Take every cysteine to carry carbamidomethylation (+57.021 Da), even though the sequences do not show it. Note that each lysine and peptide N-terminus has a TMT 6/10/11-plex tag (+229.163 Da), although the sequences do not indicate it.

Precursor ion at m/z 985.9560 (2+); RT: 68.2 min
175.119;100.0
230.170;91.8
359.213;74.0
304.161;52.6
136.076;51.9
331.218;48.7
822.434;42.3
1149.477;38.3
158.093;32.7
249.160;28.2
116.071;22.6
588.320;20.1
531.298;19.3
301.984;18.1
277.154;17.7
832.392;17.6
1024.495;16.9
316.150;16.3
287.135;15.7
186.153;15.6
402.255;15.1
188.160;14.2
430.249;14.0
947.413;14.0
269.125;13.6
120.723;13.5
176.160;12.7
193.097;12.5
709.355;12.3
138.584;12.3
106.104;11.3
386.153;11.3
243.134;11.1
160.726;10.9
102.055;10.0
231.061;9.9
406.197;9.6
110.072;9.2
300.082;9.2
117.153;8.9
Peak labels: 175.119 y1, 304.161 y2, 709.355 y5, 822.434 y6, 1024.495 y8, 359.213 b1, 430.249 b2, 531.298 b3, 588.320 b4, 832.392 b6, 947.413 b7, 1149.477 b9, 158.093 y1-NH3, 287.135 y2-NH3, 331.218 a1, 402.255 a2, 231.061 internal-DD, 243.134 internal-LE, 249.160 internal-LY-CO, 277.154 internal-LY, 316.150 internal-SDL, 406.197 internal-YLE, 102.055 immonium E, 136.076 immonium Y, 230.170 tag ion
Peptide call: EATGEDDSDLYLEER (near certain, 99%)
PTMs: only the fixed ones
Molecular formula: C79[13C]4H128N19[15N]O35
Mass error: +1.0 ppm
Neutral mass: 1969.897 Da
Residues the ladder does not order: E5-D6, S8-D9, Y11-E13

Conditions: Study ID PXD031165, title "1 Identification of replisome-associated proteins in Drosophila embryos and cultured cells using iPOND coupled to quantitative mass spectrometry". Taxonomy: Drosophila melanogaster. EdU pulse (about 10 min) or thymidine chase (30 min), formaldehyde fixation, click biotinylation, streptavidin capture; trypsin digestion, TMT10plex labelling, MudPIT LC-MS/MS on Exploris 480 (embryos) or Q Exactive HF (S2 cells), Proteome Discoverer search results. Conditions of this sample: material: whole embryos; time: 3-5 h after egg laying (post-MZT); extract: iPOND streptavidin pull-down of EdU-labelled nascent chromatin; multiplexed conditions: EdU pulse and thymidine chase replicates. The protease here was trypsin. Ion dissociation was performed by HCD.